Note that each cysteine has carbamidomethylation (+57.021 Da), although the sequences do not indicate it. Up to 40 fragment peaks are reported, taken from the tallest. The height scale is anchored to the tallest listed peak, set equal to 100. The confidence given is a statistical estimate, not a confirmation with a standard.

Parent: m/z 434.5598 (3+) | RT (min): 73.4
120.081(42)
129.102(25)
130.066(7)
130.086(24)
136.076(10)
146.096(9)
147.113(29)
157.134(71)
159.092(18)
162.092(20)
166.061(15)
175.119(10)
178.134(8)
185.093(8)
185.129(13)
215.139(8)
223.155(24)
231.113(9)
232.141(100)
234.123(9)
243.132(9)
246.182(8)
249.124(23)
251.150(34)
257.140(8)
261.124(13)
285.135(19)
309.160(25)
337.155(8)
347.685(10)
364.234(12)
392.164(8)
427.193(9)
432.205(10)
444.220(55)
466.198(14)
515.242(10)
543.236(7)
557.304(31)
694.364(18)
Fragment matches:
- 120.08: imm. F
- 157.13: a2
- 175.12: y1
- 185.13: b2
- 215.14: internal LE-CO
- 223.16: internal HL-CO
- 232.14: y2
- 243.13: internal LE
- 251.15: internal HL
- 257.14: internal FH-CO
- 285.14: internal FH
- 347.69: y6²⁺
- 427.19: y4-NH3
- 432.21: internal FFH
- 444.22: y4
- 557.30: y5
- 694.36: y6
Leading candidate: ALEFFHLPDGR
ID confidence: 0.99
Close rivals: -
Mods: none | Formula: C61H88N16O16 | Mass error: +0.9 ppm | Matched intensity: 60% | Bonds covered: 6 of 10 | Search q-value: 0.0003 | Residues the ladder does not order: A1-L2, E3-F5, P8-D9

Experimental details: The protease used was trypsin. Run on Q Exactive, fragmented with HCD.